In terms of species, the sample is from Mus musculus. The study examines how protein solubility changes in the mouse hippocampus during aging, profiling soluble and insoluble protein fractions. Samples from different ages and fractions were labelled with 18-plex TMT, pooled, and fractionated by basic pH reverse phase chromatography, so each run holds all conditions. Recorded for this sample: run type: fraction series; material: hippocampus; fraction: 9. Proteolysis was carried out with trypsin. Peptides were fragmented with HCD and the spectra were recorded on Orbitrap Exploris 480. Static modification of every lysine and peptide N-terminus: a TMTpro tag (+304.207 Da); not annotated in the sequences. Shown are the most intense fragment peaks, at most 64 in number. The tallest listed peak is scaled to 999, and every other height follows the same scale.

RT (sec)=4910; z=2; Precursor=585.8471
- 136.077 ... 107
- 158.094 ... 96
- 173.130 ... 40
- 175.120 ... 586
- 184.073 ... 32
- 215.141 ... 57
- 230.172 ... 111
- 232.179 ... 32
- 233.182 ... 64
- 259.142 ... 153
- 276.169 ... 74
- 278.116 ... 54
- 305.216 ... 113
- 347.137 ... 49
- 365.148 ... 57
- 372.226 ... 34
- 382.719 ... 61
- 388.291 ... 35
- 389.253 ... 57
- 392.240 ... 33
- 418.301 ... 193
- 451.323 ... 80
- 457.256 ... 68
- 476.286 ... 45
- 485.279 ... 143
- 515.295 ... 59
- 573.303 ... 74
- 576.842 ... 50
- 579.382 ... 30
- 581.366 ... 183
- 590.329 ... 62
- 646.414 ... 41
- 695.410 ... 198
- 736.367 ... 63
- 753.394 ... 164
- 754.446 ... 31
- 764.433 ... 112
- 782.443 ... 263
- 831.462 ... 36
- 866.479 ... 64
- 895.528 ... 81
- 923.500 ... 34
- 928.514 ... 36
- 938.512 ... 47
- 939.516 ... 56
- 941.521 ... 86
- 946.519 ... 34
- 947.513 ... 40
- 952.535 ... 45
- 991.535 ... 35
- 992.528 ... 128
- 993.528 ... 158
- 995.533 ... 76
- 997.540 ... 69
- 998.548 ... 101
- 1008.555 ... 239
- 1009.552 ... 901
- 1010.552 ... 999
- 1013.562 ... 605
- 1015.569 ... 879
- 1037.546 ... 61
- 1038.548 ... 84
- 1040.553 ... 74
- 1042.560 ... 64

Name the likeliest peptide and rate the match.
LYNSLTR
Estimated confidence: secure

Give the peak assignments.
175.12	y1
276.17	y2
389.25	y3
476.29	y4
590.33	y5
753.39	y6
418.30	b1
581.37	b2
695.41	b3
782.44	b4
895.53	b5
158.09	y1-NH3
259.14	y2-NH3
372.23	y3-NH3
573.30	y5-NH3
736.37	y6-NH3
764.43	b4-H2O
754.45	a4
576.84	prec-H2O++
347.14	internal YNS-H2O
365.15	internal YNS
136.08	Imm-Y
305.22	intact tag